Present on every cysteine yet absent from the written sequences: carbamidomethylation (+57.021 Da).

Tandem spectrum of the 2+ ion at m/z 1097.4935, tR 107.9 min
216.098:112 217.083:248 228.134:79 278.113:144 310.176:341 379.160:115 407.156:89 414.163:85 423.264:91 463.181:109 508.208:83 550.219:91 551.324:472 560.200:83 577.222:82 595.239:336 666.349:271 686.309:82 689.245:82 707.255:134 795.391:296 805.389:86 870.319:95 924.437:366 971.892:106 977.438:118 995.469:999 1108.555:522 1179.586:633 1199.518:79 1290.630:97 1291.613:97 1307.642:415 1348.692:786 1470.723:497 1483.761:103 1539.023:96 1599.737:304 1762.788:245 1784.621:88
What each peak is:
216.098 int(TN)
217.083 b2
278.113 int(NY)
310.176 y2
379.160 int(TNY)
407.156 int(NYE)
414.163 b4-H2O
423.264 y3
508.208 int(ETNY)
551.324 y5
577.222 b5-H2O
595.239 b5
666.349 y6
707.255 b6-NH3
795.391 y7
870.319 b7-NH3
924.437 y8
995.469 y9
1108.555 y10
1179.586 y11
1199.518 b10
1290.630 y12-NH3
1307.642 y12
1470.723 y13
1599.737 y14
1762.788 y15
Leading candidate: SETNYEYQAIAEEDGAIYK
Estimated confidence: near certain
Mods: none; Monoisotopic mass: 2192.9750 Da; Error: -1.2 ppm; Bonds covered: 14 of 18; From protein: Uncharacterized protein (B9G79_17555, A0A1Z3NCT6); Location: 148-166; Taxon: Bdellovibrio bacteriovorus; Observed mass: 2192.972 Da

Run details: Sample conditions: organism: Bdellovibrio bacteriovorus; material: cells; extract: whole cell extract; method: Q Exactive, HCD, 120 min gradient. Digestion was done with trypsin. The spectra were recorded with HCD fragmentation.